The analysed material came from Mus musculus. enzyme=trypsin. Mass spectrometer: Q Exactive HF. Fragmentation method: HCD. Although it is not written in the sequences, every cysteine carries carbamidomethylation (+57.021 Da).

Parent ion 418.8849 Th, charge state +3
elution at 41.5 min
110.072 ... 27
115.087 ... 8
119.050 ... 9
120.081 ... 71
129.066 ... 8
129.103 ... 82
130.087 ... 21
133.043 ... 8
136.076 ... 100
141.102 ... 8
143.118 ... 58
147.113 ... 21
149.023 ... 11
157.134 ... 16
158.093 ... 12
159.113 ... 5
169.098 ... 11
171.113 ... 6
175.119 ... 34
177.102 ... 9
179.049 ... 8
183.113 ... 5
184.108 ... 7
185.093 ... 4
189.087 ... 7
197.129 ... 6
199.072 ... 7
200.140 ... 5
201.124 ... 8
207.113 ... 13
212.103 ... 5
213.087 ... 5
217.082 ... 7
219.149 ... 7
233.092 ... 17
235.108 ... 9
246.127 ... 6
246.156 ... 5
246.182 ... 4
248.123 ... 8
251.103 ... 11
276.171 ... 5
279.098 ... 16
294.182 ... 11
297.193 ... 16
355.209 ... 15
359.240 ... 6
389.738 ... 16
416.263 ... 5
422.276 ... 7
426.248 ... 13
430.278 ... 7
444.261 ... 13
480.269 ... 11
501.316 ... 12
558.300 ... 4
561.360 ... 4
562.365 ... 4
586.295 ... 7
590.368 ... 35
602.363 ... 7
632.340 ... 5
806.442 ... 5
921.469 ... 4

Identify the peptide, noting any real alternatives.
AVYDTDPAKFK [99%]

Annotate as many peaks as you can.
y1	147.113
y2	294.182
y3	422.276
y5	590.368
y7	806.442
y8	921.469
b2	171.113
y1-18	129.103
y1-17	130.087
y2-18	276.171
a2	143.118
int PAK	297.193
int PAKF	444.261
Imm-F	120.081
Imm-Y	136.076

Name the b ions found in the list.
b2.